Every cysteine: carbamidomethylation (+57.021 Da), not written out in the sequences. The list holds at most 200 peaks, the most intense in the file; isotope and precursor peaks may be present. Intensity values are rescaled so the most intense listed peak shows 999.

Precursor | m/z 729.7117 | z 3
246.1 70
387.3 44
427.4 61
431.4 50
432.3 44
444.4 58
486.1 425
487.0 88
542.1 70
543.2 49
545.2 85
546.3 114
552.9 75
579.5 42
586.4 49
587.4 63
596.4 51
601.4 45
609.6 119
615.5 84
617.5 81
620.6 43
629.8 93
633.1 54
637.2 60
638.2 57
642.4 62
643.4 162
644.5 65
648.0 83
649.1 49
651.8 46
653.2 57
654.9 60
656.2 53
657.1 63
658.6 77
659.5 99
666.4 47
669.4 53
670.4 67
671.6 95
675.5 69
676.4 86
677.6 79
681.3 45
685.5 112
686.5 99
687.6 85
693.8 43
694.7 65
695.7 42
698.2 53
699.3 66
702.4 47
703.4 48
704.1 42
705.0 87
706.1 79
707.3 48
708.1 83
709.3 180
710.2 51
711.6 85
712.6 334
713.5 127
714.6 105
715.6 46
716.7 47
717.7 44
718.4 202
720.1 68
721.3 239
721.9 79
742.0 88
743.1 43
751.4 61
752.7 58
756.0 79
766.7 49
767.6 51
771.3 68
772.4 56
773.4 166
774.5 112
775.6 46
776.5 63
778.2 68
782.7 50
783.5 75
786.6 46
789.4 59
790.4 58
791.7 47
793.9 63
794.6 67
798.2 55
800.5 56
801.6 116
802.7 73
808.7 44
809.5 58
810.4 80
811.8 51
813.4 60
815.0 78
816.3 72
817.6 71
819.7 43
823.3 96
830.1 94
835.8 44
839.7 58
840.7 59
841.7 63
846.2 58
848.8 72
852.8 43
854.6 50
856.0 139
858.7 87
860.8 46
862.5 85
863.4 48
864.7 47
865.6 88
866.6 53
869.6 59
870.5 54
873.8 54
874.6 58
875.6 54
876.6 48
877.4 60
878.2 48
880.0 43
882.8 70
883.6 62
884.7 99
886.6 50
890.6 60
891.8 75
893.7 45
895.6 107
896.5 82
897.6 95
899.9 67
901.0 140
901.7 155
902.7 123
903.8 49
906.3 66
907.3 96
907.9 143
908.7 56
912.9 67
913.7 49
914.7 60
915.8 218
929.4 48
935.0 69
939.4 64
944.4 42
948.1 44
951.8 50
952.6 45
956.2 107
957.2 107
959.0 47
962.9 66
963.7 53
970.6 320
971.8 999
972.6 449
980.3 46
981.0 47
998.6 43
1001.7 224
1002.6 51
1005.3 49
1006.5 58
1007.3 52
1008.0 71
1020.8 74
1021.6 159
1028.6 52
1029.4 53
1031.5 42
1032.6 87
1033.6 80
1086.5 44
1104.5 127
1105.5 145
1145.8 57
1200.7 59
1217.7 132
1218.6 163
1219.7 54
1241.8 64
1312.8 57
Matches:
1. LYDSYSFEVIPVMGQVLAR - 0.90
PTMs: none; Molecular formula: C101H155N23O29S; Bond coverage: 7 of 18; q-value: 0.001; Neutral mass: 2186.113 Da; Stretches of unproven order: L1-Y2, D3-V9, P11-M13, V16-L17, A18-R19
Annotation: y2 = 246.1, y9^2+ = 486.1, y5 = 586.4, b10^2+ = 609.6, y6 = 643.4, y6 isotope = 644.5, b14^2+ = 801.6, b15^2+ = 865.6, y17^2+ = 956.2, y9 = 970.6, b17^2+ = 971.8, b9 = 1104.5, b10 = 1217.7

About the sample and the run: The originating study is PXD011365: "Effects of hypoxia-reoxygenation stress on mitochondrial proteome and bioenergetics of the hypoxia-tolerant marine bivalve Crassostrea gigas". Sample species: Magallana gigas. Conditions of this sample: material: gill mitochondria; extract: phosphoprotein-enriched mitochondrial proteins. Proteins were subjected to digestion with trypsin. Fragment tolerance: 0.5 m/z.